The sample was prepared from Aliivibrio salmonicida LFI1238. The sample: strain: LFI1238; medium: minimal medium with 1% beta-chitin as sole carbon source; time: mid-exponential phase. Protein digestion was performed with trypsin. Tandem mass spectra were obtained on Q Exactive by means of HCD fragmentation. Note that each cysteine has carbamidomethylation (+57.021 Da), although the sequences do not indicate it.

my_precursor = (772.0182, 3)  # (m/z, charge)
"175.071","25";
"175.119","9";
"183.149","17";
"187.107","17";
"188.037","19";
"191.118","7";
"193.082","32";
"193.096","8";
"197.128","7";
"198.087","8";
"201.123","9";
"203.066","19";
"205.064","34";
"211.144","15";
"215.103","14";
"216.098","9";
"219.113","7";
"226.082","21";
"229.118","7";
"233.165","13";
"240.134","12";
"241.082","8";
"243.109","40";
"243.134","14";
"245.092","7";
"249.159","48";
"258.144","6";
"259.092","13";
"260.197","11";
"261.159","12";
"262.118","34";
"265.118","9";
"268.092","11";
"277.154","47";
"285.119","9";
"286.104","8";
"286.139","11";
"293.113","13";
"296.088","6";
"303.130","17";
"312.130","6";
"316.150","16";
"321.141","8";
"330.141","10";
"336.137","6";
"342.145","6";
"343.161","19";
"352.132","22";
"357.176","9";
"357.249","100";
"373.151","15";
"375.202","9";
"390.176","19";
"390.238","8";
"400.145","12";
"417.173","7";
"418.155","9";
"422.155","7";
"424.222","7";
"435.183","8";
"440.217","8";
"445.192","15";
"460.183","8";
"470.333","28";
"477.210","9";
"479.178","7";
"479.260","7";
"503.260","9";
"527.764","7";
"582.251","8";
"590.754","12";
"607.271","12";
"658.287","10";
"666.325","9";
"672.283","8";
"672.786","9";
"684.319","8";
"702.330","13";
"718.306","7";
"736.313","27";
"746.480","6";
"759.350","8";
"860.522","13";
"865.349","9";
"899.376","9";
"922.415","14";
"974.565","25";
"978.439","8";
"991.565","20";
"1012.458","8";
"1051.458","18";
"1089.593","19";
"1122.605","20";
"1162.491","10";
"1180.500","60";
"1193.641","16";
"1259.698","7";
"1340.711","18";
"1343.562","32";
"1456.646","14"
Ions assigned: 193.082 = y2+ | 321.141 = y3+ | 435.183 = y4+ | 582.251 = y5+ | 203.066 = b2+ | 316.150 = b3+ | 445.192 = b4+ | 702.330 = b6+ | 759.350 = b7+ | 922.415 = b8+ | 1051.458 = b9+ | 1180.500 = b10+ | 590.754 = b10++ | 1343.562 = b11+ | 672.283 = b11++ | 1456.646 = b12+ | 303.130 = y3-H2O+ | 417.173 = y4-H2O+ | 418.155 = y4-NH3+ | 684.319 = b6-H2O+ | 1162.491 = b10-H2O+ | 175.071 = a2+ | 312.130 = internal NQS-H2O | 330.141 = internal NQS | 375.202 = internal LFN | 390.176 = internal FNQ | 390.238 = internal LYL | 422.155 = internal YEE | 424.222 = internal YLF | 440.217 = internal YLY | 477.210 = internal FNQS | 479.178 = internal EGYE | 503.260 = internal LFNQ | 672.786 = b11++ isotope
Peptide matches:
1. SDLEKEGYEEYLYLFNQSS - 99%
Theoretical neutral mass: 2313.0325 Da
Precursor mass error: +0.1 ppm
Explained intensity: 31%
Cleavages seen: 14 of 18
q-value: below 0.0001
Measured neutral mass: 2313.033 Da
Probably co-isolated: GM(ox)FAMMNYLLPLK [z=2] - 205.064 = b2+ | 260.197 = y2+ | 352.132 = b3+ | 357.249 = y3+ | 470.333 = y4+ | 746.480 = y6+ | 860.522 = y7+ | 991.565 = y8+ | 1122.605 = y9+ | 1193.641 = y10+ | 1340.711 = y11+